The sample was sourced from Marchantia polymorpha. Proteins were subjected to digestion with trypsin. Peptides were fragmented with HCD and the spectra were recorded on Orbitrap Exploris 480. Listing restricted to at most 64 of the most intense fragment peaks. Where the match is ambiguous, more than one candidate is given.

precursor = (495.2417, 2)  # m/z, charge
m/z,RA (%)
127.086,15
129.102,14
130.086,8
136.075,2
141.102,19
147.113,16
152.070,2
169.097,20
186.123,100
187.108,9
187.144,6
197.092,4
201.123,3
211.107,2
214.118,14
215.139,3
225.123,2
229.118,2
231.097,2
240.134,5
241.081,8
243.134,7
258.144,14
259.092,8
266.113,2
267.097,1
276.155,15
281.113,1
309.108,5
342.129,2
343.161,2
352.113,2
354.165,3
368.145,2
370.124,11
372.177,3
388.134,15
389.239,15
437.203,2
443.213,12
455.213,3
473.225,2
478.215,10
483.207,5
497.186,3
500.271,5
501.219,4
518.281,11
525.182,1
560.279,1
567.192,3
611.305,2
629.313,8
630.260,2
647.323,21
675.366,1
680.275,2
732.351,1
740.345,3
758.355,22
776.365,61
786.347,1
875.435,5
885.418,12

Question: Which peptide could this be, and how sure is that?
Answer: NVEEELEK (very strong)

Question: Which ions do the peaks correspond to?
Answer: 129.102 = y1-H2O, 130.086 = y1-NH3, 147.113 = y1, 186.123 = a2, 197.092 = b2-NH3, 201.123 = int. VE-CO, 211.107 = int. VE-H2O, 214.118 = b2, 215.139 = int. EL-CO, 225.123 = int. EL-H2O, 229.118 = int. VE, 231.097 = int. EE-CO, 241.081 = int. EE-H2O, 243.134 = int. EL, 258.144 = y2-H2O, 259.092 = int. EE, 276.155 = y2, 343.161 = b3, 354.165 = int. EEL-H2O, 370.124 = int. EEE-H2O, 372.177 = int. EEL, 388.134 = int. EEE, 389.239 = y3, 500.271 = y4-H2O, 501.219 = int. EEEL, 518.281 = y4, 629.313 = y5-H2O, 647.323 = y5, 758.355 = y6-H2O, 776.365 = y6, 875.435 = y7

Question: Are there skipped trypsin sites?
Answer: It has none.

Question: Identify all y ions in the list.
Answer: y1, y2, y3, y4, y5, y6 and y7.

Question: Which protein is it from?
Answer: Band 7 domain-containing protein (AXG93_2931s1000, A0A176VVM3), residues 119 to 126.

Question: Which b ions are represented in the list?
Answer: b2 and b3.